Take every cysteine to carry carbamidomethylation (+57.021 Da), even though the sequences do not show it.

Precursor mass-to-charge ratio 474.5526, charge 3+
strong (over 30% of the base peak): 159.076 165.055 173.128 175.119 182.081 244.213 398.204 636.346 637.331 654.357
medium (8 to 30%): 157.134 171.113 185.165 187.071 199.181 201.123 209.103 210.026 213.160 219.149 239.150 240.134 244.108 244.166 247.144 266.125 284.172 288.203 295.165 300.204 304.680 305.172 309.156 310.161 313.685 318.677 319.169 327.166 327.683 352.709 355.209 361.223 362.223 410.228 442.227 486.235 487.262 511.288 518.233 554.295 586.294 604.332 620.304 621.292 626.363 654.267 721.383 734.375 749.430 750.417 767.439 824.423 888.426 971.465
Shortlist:
1) DASLM[+15.9949]DM[+15.9949]GTLAHK - confident, 99%
Elemental formula: C57H96N16O22S2 | Intensity explained: 21% | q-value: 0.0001 | Protein's organism: Entamoeba histolytica | Observed mass: 1420.636 Da | Residues whose order the peaks leave open: D1-A2, S3-L4, D6-M7, G8-L10, H12-K13
Peak labels:
y2 284.17
y3 355.21
y6 626.36
y6(2+) 313.69
y8 888.43
y9(2+) 518.23
b2 187.07
y6-18(2+) 304.68
y6-17(2+) 305.17
y8-64 824.42
y9-64 971.47
y9-64(2+) 486.24
a2 159.08

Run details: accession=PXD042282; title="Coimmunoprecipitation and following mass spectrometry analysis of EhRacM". The biological source of the sample is Entamoeba histolytica HM-1:IMSS. The sample: strain: HM-1:IMSS; material: trophozoites; genotype: empty vector (pEhEx-HA mock); treatment: DSP crosslinking; medium: BIS medium; extract: anti-HA co-immunoprecipitation eluate. Proteolysis: trypsin. Instrument = Orbitrap Fusion Lumos.